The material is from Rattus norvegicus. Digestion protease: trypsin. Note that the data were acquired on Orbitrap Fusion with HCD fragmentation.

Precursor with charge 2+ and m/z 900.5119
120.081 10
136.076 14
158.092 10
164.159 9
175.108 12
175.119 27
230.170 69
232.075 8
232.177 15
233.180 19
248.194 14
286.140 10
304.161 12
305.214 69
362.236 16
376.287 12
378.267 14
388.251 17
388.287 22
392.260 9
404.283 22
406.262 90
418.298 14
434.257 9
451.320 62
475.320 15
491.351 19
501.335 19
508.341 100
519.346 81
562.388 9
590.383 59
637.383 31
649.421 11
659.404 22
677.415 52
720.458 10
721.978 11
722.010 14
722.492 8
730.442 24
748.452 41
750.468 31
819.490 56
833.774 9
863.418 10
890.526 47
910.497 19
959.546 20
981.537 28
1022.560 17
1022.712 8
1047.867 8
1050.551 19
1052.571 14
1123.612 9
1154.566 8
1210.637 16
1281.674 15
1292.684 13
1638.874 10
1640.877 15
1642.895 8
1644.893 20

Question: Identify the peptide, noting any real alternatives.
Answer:
1. (tmtpro)-TLASAAAC(cam)LEGK(tmtpro)	high

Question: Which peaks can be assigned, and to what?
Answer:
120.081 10 unassigned
136.076 14 unassigned
158.092 10 unassigned
164.159 9 unassigned
175.108 12 unassigned
175.119 27 unassigned
230.170 69 unassigned
232.075 8 internal AC(cam)
232.177 15 unassigned
233.180 19 unassigned
248.194 14 unassigned
286.140 10 unassigned
304.161 12 unassigned
305.214 69 intact tag
362.236 16 unassigned
376.287 12 unassigned
378.267 14 a1
388.251 17 unassigned
388.287 22 unassigned
392.260 9 unassigned
404.283 22 unassigned
406.262 90 b1
418.298 14 unassigned
434.257 9 unassigned
451.320 62 y1
475.320 15 unassigned
491.351 19 a2
501.335 19 b2-H2O
508.341 100 y2
519.346 81 b2
562.388 9 a3
590.383 59 b3
637.383 31 y3
649.421 11 a4
659.404 22 b4-H2O
677.415 52 b4
720.458 10 a5
721.978 11 unassigned
722.010 14 unassigned
722.492 8 unassigned
730.442 24 b5-H2O
748.452 41 b5
750.468 31 y4
819.490 56 b6
833.774 9 unassigned
863.418 10 unassigned
890.526 47 b7
910.497 19 y5
959.546 20 unassigned
981.537 28 y6
1022.560 17 a8
1022.712 8 unassigned
1047.867 8 unassigned
1050.551 19 b8
1052.571 14 y7
1123.612 9 y8
1154.566 8 unassigned
1210.637 16 y9
1281.674 15 y10
1292.684 13 b10
1638.874 10 unassigned
1640.877 15 unassigned
1642.895 8 unassigned
1644.893 20 unassigned

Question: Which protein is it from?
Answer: BRCA1-associated protein (Brap, A6J1D1), residues 40 to 51; it is shared, with other genes numbering 1.